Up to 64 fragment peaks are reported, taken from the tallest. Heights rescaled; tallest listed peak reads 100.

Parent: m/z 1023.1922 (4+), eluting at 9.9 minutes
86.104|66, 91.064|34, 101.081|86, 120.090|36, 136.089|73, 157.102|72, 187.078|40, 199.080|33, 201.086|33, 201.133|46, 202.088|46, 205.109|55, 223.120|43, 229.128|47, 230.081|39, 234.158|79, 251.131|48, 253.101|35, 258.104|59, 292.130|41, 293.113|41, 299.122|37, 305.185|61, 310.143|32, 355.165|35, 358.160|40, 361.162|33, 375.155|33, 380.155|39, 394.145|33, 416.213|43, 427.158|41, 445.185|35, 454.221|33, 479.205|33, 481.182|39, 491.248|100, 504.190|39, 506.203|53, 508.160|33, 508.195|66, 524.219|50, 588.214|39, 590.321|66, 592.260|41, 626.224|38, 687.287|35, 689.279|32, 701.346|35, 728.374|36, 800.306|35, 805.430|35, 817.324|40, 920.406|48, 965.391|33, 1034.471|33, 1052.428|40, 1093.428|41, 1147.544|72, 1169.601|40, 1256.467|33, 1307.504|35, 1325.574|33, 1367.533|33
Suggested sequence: TMQYLYHDGDTYQFMDIESYEQIALNDSQVGEASK
Confidence in the match: very likely
PTMs: none
Calculated monoisotopic mass: 4088.7932 Da
Error: -13.1 ppm
Matched intensity: 30%
Species: Helicobacter pylori
Observed mass: 4088.740 Da
Order not fixed by the main ion series: T1-Q3, L5-D8, G9-T11, Y12-A24, S28-Q29, G31-E32, A33-K35
Fragment assignments:
305.185 → y(3)
358.160 → int. DIE
361.162 → b(3)
394.145 → int. FMD
416.213 → y(4)-H2O
491.248 → y(5)
506.203 → b(4)-H2O
524.219 → b(4)
590.321 → y(6)
701.346 → y(7)-NH3
800.306 → b(13)-NH3^2+
805.430 → y(8)
920.406 → y(9)
1034.471 → y(10)
1052.428 → b(8)
1147.544 → y(11)
1307.504 → b(11)-H2O
1325.574 → b(11)

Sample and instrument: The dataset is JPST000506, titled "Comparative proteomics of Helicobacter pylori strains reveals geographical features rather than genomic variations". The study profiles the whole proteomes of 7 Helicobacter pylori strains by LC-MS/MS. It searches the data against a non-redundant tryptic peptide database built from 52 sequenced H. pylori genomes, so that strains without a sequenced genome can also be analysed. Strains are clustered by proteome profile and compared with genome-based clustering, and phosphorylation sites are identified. Recorded for this sample: organism: Helicobacter pylori. The proteins were cleaved with trypsin.